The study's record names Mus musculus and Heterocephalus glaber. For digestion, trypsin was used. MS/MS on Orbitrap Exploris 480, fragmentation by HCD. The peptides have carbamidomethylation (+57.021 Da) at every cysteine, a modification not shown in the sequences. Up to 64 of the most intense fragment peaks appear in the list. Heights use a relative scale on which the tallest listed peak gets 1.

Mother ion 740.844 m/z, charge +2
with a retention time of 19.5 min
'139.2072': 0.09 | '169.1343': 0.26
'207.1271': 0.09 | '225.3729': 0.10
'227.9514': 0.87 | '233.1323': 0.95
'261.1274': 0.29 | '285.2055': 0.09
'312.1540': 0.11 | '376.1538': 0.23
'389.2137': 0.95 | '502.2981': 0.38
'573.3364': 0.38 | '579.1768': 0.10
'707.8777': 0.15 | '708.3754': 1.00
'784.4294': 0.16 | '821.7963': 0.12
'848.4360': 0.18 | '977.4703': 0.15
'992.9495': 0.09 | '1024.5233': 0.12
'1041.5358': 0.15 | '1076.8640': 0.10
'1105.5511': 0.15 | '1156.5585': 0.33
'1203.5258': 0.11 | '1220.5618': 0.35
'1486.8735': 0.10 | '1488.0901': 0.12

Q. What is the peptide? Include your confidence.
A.
  M(ox)IDQEM(ox)QAIGGQK [confident]

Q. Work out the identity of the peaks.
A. a2 (233.13); b2 (261.13); b3-CH4SO (312.15); b3 (376.15); y4 (389.21); y5 (502.30); y6 (573.34); y8-CH4SO (784.43); y8 (848.44); y9 (977.47); y10-CH4SO (1041.54); y11-CH4SO (1156.56); y11-NH3 (1203.53); y11 (1220.56)

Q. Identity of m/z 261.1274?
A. m/z 261.1274: b2, the first 2 residues (MI), charge 1+.

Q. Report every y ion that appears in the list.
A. y4, y5, y6, y8, y9 and y11.